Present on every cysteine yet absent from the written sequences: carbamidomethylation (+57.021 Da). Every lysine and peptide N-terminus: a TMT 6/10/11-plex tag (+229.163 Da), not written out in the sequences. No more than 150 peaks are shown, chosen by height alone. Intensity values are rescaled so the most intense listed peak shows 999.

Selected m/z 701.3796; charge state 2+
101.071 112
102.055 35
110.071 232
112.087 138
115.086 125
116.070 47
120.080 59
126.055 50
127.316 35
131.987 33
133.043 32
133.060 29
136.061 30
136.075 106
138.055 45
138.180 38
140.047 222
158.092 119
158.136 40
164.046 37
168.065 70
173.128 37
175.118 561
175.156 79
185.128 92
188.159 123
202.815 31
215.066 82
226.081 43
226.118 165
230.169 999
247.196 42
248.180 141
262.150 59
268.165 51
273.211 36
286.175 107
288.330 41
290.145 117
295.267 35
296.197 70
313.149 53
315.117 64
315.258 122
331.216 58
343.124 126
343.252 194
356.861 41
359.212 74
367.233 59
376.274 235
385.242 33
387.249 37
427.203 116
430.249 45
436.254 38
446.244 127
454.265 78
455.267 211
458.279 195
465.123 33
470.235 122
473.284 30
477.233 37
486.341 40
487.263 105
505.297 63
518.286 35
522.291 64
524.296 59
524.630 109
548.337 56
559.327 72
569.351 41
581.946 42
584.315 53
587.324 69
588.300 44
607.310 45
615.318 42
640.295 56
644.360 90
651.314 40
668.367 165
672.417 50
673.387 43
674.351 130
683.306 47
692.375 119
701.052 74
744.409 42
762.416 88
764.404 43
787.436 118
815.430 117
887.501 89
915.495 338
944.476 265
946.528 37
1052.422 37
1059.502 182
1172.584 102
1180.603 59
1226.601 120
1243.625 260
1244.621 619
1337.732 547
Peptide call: LDESLQPQSR (prob. 99%)
PTMs: only the fixed ones
Chemical formula: C56[13C]4H101N16[15N]O21
Calculated monoisotopic mass: 1400.7462 Da
Share of listed intensity explained: 38%
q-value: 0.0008
Protein match: Solute carrier family 12 member 9 (NEMVEDRAFT_v1g246035, A7SLI2)
Organism: Nematostella vectensis
Order not shown by the fragments: P7-Q8
Annotated peaks: 101.071 immonium Q | 102.055 immonium E | 112.087 immonium R-NH3 | 158.092 y1-NH3 | 175.118 y1 | 230.169 intact tag | 262.150 y2 | 313.149 int. PQS | 315.258 a1 | 343.252 b1 | 458.279 b2 | 470.235 y4-NH3 | 487.263 y4 | 559.327 a3 | 587.324 b3 | 615.318 y5 | 674.351 b4 | 692.375 precursor-H2O²⁺ | 787.436 b5 | 815.430 y7 | 887.501 a6 | 915.495 b6 | 944.476 y8 | 1059.502 y9

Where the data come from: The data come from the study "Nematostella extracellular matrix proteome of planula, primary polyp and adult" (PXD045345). Sample origin: Nematostella vectensis. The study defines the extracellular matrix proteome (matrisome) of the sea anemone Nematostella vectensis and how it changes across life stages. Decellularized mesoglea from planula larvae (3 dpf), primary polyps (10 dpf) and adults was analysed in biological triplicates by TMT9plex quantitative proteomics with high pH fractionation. Recorded for this sample: material: decellularized mesoglea (extracellular matrix). Protease for the digest: trypsin. The spectra were recorded on Q Exactive.